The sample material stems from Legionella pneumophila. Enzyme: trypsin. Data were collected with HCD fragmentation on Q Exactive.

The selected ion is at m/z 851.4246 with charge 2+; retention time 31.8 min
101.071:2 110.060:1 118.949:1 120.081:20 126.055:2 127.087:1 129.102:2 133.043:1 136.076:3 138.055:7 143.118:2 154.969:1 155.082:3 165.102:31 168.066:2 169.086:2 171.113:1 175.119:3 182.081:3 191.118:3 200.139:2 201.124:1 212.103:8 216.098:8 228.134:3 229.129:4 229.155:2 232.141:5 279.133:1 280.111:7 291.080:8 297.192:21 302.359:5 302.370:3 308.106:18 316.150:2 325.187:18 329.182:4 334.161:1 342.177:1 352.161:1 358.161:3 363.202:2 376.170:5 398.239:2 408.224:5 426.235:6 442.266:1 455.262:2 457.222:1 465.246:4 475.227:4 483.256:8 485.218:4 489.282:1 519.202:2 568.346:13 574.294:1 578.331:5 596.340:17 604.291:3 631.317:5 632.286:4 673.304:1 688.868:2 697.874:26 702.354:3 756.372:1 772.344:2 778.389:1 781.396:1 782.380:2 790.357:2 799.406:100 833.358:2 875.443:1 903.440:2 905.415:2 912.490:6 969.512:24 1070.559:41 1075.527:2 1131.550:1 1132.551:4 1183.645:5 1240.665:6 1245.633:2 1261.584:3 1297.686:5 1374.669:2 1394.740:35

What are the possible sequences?
FC(cam)PGGITGLPAGVNEGR (99%)

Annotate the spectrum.
120.08 immonium F, 127.09 int(PG-CO), 133.04 immonium C(cam), 143.12 int(GI-CO), 155.08 int(PG), 171.11 int(GI), 175.12 y1, 212.10 int(PGG), 228.13 int(GGI), 232.14 y2, 280.11 a2, 308.11 b2, 325.19 int(PGGI), 342.18 int(AGVN), 426.24 int(PGGIT), 475.23 y4, 483.26 int(PGGITG), 519.20 b5, 574.29 y5, 604.29 a6, 631.32 y6, 632.29 b6, 688.87 y15-H2O(2+), 697.87 y15(2+), 702.35 y7, 772.34 b8-H2O, 781.40 y8-H2O, 782.38 y8-NH3, 790.36 b8, 799.41 y8, 875.44 a9, 903.44 b9, 912.49 y9, 969.51 y10, 1070.56 y11, 1183.65 y12, 1240.67 y13, 1297.69 y14, 1394.74 y15
Apparently also in the isolation window: TNIIDQINAEQMQGK/2 at m/z 851.92, with 216.10 b2, 329.18 b3, 442.27 b4, 905.42 y8, 1261.58 y11, 1374.67 y12